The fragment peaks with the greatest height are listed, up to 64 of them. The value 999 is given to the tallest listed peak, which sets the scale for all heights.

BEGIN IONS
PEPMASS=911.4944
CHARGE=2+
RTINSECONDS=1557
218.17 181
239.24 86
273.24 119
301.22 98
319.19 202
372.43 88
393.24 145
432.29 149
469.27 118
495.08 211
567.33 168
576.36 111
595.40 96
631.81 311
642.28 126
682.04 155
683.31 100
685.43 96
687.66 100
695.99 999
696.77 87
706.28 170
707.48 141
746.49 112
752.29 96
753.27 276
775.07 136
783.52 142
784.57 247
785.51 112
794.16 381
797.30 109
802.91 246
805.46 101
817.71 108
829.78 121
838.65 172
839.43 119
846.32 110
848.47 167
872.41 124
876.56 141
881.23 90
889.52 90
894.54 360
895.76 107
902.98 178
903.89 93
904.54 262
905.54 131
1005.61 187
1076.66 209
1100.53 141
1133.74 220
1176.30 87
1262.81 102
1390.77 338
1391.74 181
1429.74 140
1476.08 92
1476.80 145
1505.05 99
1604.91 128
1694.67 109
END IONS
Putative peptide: VRHPSEVVTAGQEITAK
Assignment confidence: very strong
Modified residues: none | Explained intensity: 52% | Bond coverage: 12 of 16 | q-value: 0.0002 | Residues whose order the peaks leave open: V1-H3, P4-E6
Fragment assignments:
  218.17 y2
  239.24 b2-NH3
  301.22 y3-H2O
  319.19 y3
  393.24 b3
  432.29 y4
  567.33 b11^2+
  631.81 b12^2+
  695.99 b13^2+
  706.28 b6
  746.49 y7
  794.16 b15-H2O^2+
  802.91 b15^2+
  805.46 b7
  838.65 b16^2+
  876.56 a8
  904.54 b8
  905.54 b8 13C
  1005.61 b9
  1076.66 b10
  1133.74 b11
  1390.77 b13
  1391.74 b13 13C
  1429.74 y14
  1604.91 b15

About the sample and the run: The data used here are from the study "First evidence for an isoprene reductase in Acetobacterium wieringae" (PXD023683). Cleavage enzyme: trypsin. Precursors were fragmented using HCD; instrument: Orbitrap Fusion Lumos. Expect fragment mass errors of up to 0.5 m/z.